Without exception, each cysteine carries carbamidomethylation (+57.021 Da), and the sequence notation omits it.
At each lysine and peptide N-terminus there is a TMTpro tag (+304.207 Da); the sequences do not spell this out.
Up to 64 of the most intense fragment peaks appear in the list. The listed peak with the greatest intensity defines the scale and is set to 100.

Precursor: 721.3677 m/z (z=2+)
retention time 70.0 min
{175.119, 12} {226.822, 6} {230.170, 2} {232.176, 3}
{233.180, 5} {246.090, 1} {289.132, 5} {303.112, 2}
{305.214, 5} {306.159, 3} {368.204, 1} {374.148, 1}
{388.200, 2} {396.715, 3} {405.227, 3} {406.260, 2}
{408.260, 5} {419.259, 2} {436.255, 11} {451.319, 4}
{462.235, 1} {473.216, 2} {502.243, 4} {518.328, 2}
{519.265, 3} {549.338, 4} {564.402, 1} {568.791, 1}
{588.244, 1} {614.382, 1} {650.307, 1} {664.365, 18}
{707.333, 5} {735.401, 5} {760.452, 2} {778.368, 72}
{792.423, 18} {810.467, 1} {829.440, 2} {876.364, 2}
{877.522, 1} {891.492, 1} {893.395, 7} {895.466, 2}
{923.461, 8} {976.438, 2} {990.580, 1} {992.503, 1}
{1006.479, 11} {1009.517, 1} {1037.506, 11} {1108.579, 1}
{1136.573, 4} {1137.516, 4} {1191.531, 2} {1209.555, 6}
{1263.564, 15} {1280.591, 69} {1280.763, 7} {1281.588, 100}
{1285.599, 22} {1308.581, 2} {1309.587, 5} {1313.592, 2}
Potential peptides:
1) MLDAGMNVMR 99%
Calculated monoisotopic mass: 1440.7212 Da; Precursor error: -0.2 ppm; Share of listed intensity explained: 44%; Backbone bonds with an ion: 9 of 9; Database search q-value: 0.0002; Precursor neutral mass: 1440.721 Da; Order not fixed by the main ion series: none
What each peak is: y1 175.12, int(MN) 246.09, y2-17 289.13, int(GMN) 303.11, intact tag 305.21, y2 306.16, int(AGMN) 374.15, y3-17 388.20, y3 405.23, a1 408.26, b1 436.26, y4-17 502.24, y4 519.27, b2 549.34, y5 650.31, b3 664.37, y6 707.33, b4 735.40, y7 778.37, b5 792.42, y8-17 876.36, y8 893.40, a6 895.47, b6 923.46, y9 1006.48, a7 1009.52, b7 1037.51, a8 1108.58, b8 1136.57

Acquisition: The proteins had been digested by trypsin. Which instrument? Orbitrap Fusion Lumos.